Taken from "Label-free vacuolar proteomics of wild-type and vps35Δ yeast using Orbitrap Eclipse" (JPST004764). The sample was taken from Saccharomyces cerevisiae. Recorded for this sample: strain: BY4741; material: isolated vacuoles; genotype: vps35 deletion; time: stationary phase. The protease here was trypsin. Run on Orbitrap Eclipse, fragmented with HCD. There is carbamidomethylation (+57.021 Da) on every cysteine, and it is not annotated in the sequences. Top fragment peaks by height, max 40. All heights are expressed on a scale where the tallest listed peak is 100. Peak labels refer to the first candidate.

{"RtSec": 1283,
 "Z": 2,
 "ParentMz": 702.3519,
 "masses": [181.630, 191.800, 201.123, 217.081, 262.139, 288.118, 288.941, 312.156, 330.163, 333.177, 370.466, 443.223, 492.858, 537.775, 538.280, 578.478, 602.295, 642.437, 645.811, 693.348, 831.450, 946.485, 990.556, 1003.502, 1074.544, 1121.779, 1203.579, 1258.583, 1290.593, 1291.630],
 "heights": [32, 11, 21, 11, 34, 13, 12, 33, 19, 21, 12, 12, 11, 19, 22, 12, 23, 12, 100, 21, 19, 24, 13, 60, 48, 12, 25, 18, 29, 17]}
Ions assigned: 645.811 = y12^2, 1003.502 = y9, 1074.544 = y10, 262.139 = y2, 312.156 = b3-H2O, 1290.593 = y12, 1203.579 = y11, 946.485 = y8, 602.295 = y11^2, 538.280 = y10^2 isotope, 201.123 = b2, 693.348 = precursor-H2O^2, 333.177 = y3, 330.163 = b3, 537.775 = y10^2, 831.450 = y7, 288.118 = internal SEA, 443.223 = y4-H2O, 217.081 = internal SE
Top candidate: ISEAGDKLEQADK
Assignment confidence: confident
Modified residues: none; Share of listed intensity explained: 77%; Bonds covered: 8 of 12; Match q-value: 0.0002; Measured neutral mass: 1402.689 Da; Order not fixed by the main ion series: K7-Q10, D12-K13